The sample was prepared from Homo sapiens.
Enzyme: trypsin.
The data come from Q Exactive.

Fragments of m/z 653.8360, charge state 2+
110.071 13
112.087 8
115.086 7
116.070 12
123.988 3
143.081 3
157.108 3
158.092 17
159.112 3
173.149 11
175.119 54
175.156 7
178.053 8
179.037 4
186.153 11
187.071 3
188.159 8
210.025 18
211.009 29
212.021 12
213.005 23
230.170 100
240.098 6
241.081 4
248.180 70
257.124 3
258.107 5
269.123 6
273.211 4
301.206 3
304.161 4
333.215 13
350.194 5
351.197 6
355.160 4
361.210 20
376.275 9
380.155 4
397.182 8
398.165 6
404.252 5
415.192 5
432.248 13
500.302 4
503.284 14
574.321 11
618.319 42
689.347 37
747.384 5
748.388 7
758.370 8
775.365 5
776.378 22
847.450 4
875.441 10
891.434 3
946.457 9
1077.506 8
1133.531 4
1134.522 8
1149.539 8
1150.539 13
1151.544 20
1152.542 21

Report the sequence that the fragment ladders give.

The precursor ion (m/z 653.8360, charge 2+) has a neutral mass of 1305.657 Da.

From the C-terminus, the y series, with water plus one proton (19.018) as its origin:
y1 175.119: +156.101 = R
y2 304.161: +129.042 = tentatively E
y ion 618.319: +314.158 = unidentified residues
y ion 946.457: +328.138 = unidentified residues
MH+ exceeds the last y ion by 360.21, corresponding to M with the terminal +229.16

From the N-terminus, the b series, with one proton (1.007) as its origin:
b1 361.210: +360.203 = M with the terminal +229.16
b2 432.248: +71.038 = A
b3 503.284: +71.036 = A
b4 574.321: +71.037 = A
b5 689.347: +115.026 = D
b6 776.378: +87.031 = S
b7 875.441: +99.063 = V
The last b ion falls 413.21 short of MH+ minus water, which corresponds to unidentified residues

Between the cleavages of b 875.441 and y 304.161, by the precursor mass: 128.07 = Q

Result: [TMT6plex]-MAAADSVQ[gap 129.042]R, incomplete where a mass is shown.

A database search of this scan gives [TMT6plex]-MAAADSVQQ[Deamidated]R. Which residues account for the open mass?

129.042 = Q[Deamidated] (calculated 129.043)
The peptide's calculated mass is 1305.655 Da.

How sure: very high, 98%
Fragment matches: Imm-R-NH3 (112.087) | y1-H2O (157.108) | y1-NH3 (158.092) | y1 (175.119) | whole tag (230.170) | internal-AAD (258.107) | y2 (304.161) | a1 (333.215) | b1 (361.210) | a2 (404.252) | y3-NH3 (415.192) | b2 (432.248) | b3 (503.284) | b4 (574.321) | y5 (618.319) | b5 (689.347) | a6 (748.388) | b6-H2O (758.370) | b6 (776.378) | a7 (847.450) | b7 (875.441) | y9 (946.457)